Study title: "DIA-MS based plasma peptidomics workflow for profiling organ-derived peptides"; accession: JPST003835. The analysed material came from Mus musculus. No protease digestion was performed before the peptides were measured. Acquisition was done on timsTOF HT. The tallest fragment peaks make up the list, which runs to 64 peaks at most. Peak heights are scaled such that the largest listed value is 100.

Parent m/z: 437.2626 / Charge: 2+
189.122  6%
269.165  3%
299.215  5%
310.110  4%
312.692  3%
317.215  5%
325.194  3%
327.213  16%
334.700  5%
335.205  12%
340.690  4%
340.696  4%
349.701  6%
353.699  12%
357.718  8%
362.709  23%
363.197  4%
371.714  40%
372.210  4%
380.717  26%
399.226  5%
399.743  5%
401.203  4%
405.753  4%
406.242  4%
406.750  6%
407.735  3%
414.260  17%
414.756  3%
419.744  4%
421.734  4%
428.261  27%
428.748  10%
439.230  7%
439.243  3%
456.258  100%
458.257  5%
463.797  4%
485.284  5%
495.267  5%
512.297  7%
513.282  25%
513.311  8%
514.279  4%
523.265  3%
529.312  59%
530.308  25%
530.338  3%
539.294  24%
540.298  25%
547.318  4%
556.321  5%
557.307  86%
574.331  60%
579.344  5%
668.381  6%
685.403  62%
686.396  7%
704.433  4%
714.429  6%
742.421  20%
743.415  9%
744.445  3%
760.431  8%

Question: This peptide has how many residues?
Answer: 8 residues long.

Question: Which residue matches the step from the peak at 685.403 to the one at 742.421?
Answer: The distance between the peaks is 57.018, which fits the residue mass of glycine (G), 57.021.

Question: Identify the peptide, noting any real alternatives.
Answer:
#1 RGLETKGI [0.99]

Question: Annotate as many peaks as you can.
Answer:
y2 189.122
a3 299.215
y3 317.215
b3 327.213
b7-18^2+ 362.709
b7-17^2+ 363.197
b7^2+ 371.714
GLET internal 401.203
prec-18^2+ 428.261
prec-17^2+ 428.748
b4-17 439.230
b4 456.258
a5 529.312
b5-18 539.294
y5 547.318
b5 557.307
b6-17 668.381
b6 685.403
a7 714.429
b7 742.421

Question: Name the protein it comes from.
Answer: SAP domain-containing ribonucleoprotein (Sarnp, Q9D1J3), residues 23 to 30.

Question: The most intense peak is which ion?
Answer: Ion: b4. m/z: 456.258. Corresponds to the first 4 residues (RGLE), charge 1+.

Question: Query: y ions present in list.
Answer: y2, y3 and y5.